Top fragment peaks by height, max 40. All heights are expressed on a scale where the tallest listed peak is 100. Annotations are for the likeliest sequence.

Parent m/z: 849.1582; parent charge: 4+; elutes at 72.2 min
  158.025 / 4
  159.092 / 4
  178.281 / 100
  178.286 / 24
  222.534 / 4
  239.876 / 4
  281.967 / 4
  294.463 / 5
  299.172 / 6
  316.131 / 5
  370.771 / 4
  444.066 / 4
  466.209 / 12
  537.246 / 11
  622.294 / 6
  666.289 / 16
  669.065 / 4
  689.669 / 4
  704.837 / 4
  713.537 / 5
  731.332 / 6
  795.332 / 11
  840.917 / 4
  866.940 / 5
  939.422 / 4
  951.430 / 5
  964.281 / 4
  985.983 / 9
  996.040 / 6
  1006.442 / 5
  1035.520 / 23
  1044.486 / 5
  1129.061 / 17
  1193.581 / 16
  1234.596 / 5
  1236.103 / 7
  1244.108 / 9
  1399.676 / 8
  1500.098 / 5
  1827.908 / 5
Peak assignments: 159.092 imm W, 466.209 y(4), 537.246 y(5), 666.289 y(6), 731.332 y(7)-CH4SO, 795.332 y(7), 985.983 b(18)++, 1035.520 b(19)++, 1234.596 b(22)-H2O++
Matches:
  YLGIHIASPVFDGAREEDVWETLEEAGM[+15.9949]SR [60%]

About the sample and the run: Crosslinking mass spectrometry was used to probe how binding of the delta subunit and HelD reshapes Bacillus subtilis RNA polymerase. RNAP purified from a helD/rpoE deletion strain was assembled alone, with delta, with HelD, or with both. Each complex was crosslinked with sulfo-SDA and analysed unfractionated and as size-exclusion fractions enriched for crosslinked peptides. Conditions of this sample: organism: Bacillus subtilis; material: purified RNA polymerase complex; genotype: RNAP from helD and rpoE (delta) deletion strain; treatment: delta and HelD added; extract: SEC-enriched crosslinked peptides; fraction: SEC fraction 5. Protein digestion was performed with trypsin. Note that the instrument was Orbitrap Fusion Lumos.